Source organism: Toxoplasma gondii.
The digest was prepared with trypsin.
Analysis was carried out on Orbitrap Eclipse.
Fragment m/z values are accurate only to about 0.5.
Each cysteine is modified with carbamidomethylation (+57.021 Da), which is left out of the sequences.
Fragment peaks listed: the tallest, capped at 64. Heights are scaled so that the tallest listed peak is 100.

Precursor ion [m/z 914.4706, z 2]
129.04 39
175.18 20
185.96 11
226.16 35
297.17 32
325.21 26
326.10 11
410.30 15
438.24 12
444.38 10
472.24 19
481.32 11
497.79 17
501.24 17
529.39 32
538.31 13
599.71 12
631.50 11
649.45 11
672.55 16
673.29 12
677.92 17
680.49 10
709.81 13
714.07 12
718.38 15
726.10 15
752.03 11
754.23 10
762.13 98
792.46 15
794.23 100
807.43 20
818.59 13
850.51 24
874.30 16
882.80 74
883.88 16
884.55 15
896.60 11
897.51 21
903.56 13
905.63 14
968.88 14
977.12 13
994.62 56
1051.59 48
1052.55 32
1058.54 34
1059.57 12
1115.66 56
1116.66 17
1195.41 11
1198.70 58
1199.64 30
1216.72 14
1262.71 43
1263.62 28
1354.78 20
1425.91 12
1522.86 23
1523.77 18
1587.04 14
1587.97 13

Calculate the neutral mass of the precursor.
That works out to 1826.927 Da: (m/z − 1.00728) × 2.

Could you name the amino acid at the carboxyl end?
That is arginine (R).

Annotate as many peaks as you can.
175.18 (y1 +R); 807.43 (y6); 481.32 (y8^2 +PG); 1058.54 (y9 +P); 1115.66 (y10 +G); 1262.71 (y11 +F); 709.81 (y13^2 +GV); 794.23 (y15^2 +PA); 410.30 (b4); 850.51 (b9-NH3 or y16^2); 905.63 (parent-H2O^2); 1059.57 (y9 13C); 1116.66 (y10 13C); 1263.62 (y11 13C)

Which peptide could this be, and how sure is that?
{"KLPAGVFGPPGHM(+15.99)NYAR": 0.99}